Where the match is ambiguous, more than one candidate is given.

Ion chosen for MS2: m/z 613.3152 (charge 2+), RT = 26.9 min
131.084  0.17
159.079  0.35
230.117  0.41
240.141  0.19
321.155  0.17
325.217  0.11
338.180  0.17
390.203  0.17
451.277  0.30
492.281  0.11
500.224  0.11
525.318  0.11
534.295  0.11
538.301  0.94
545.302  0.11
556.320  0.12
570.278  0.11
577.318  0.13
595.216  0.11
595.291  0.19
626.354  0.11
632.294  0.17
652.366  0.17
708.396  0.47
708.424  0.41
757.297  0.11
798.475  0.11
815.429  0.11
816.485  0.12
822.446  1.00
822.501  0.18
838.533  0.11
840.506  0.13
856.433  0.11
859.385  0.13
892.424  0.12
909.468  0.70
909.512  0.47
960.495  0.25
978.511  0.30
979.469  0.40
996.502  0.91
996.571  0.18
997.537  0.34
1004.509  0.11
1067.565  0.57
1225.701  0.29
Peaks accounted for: [(338.180, "y2+ +YR"), (451.277, "y3+ +L"), (538.301, "y4+ +S"), (708.396, "y6+ +GI"), (822.446, "y7+ +N"), (909.468, "y8+ +S"), (996.502, "y9+ +S"), (1067.565, "y10+ +A"), (534.295, "y10++"), (159.079, "b2+ +SA"), (230.117, "b3+ +A"), (321.155, "y2-NH3+"), (892.424, "y8-NH3+"), (978.511, "y9-H2O+"), (979.469, "y9-NH3+"), (500.224, "b6-H2O+"), (131.084, "a2+")]
Proposed peptide: SAASSNGISLYR (confidence 0.99)
Modifications: none
Molecular formula: C51H84N16O19
Monoisotopic mass: 1224.6099 Da
Precursor error: +4.9 ppm
Matched intensity: 58%
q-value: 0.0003

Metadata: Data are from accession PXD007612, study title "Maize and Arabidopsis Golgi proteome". Species in the dataset: Arabidopsis thaliana and Zea mays. Protein digestion was performed with trypsin. The mass spectrometer used for acquisition was TripleTOF 5600.